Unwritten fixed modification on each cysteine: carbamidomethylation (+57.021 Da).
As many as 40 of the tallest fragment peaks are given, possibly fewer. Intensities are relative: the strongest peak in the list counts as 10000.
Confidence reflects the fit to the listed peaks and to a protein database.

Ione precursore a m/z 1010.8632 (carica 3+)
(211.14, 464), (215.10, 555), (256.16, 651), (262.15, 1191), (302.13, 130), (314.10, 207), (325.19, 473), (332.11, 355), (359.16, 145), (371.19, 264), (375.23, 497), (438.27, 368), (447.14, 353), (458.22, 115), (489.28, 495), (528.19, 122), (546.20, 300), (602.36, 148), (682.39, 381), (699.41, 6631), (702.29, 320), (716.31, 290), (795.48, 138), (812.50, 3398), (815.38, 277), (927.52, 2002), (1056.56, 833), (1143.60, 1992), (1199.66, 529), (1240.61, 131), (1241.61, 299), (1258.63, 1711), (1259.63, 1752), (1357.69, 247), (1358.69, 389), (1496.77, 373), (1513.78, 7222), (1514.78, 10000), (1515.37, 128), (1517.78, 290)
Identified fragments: y2 +SR (262.15), y3 +I (375.23), y4 +N (489.28), y5 +L (602.36), y6 +P (699.41), y7 +L (812.50), y8 +D (927.52), y9 +E (1056.56), y10 +S (1143.60), y11 +D (1258.63), y12 +V (1357.69), y14 +GV (1513.78), y6-NH3 (682.39), y11-H2O (1240.61), y11-NH3 (1241.61), internal IP (211.14), internal VD (215.10), internal GVV (256.16), internal VDS (302.13), internal DSE-H2O (314.10), internal PLN (325.19), internal DSE (332.11), internal GVVD (371.19), internal LPLN (438.27), internal DSED (447.14), y11+i (1259.63), y12+i (1358.69), y14+i (1514.78)
Sequence: EELIPEYLNFIRGVVDSEDLPLNISR 90%
Molecular formula: C136H216N34O44
Precursor error: -1.1 ppm
Explained intensity: 93%
Cleavages seen: 12 of 25
Observed mass: 3029.568 Da

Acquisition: Species: Homo sapiens. Sample conditions: strain: SW1710; material: cultured cells; genotype: HDAC5 overexpression (lentiviral); health: urothelial carcinoma; medium: DMEM GlutaMAX with 10% fetal calf serum. The enzyme used for digestion was trypsin. Instrument = Q Exactive; fragmentation = HCD.